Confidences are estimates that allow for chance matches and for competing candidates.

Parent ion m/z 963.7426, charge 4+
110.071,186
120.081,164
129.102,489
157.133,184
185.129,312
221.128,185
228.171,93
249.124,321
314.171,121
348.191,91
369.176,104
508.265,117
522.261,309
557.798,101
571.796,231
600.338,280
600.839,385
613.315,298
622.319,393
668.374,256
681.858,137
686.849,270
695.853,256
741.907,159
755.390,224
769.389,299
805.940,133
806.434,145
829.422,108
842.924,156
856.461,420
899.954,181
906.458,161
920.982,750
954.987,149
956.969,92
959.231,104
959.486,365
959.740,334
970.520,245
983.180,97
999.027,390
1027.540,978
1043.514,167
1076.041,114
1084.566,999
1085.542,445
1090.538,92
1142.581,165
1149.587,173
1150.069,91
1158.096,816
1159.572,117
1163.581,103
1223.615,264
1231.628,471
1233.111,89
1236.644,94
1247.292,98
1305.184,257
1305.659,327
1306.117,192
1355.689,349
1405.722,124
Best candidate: IAETEKYAHVTFFFNGGVETQFPGEDRILVPSPR
ID confidence: 0.99
Chemical formula: C177H263N45O52
Theoretical neutral mass: 3850.9319 Da
Precursor error: +2.4 ppm
Matched intensity: 71%
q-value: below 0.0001
Source protein: 2,3-bisphosphoglycerate-independent phosphoglycerate mutase (gpmI, B2UMU5)
Protein's organism: Akkermansia muciniphila
Precursor neutral mass: 3850.941 Da
Fragment matches: {"668.374": "y12²⁺", "741.907": "y13²⁺", "805.940": "y14²⁺", "856.461": "y15²⁺", "920.982": "y16²⁺", "970.520": "y17²⁺", "999.027": "y18²⁺", "1027.540": "y19²⁺", "1084.566": "y20²⁺", "1158.096": "y21²⁺", "1231.628": "y22²⁺", "1355.689": "y24²⁺", "185.129": "b2", "314.171": "b3", "906.458": "b8", "1043.514": "b9", "522.261": "b9²⁺", "1142.581": "b10", "571.796": "b10²⁺", "622.319": "b11²⁺", "695.853": "b12²⁺", "769.389": "b13²⁺", "842.924": "b14²⁺", "899.954": "b15²⁺", "956.969": "b17²⁺", "1076.041": "y20-NH3²⁺", "1149.587": "y21-NH3²⁺", "613.315": "b11-H2O²⁺", "686.849": "b12-H2O²⁺", "157.133": "a2", "959.231": "precursor-H2O⁴⁺", "959.486": "precursor-NH3⁴⁺", "221.128": "internal TF-CO", "249.124": "internal TF", "348.191": "internal VTF", "110.071": "imm H", "120.081": "imm F", "959.740": "precursor-NH3⁴⁺ iso1"}

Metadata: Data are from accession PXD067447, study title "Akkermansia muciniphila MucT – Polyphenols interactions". Derived from Akkermansia muciniphila ATCC BAA-835. Experimental condition: strain: MucT (ATCC BAA-835); material: cells; medium: basal medium; treatment: vehicle control; time: 21 h. The enzyme used for digestion was trypsin. Instrument: Orbitrap Exploris 480; fragmentation: HCD.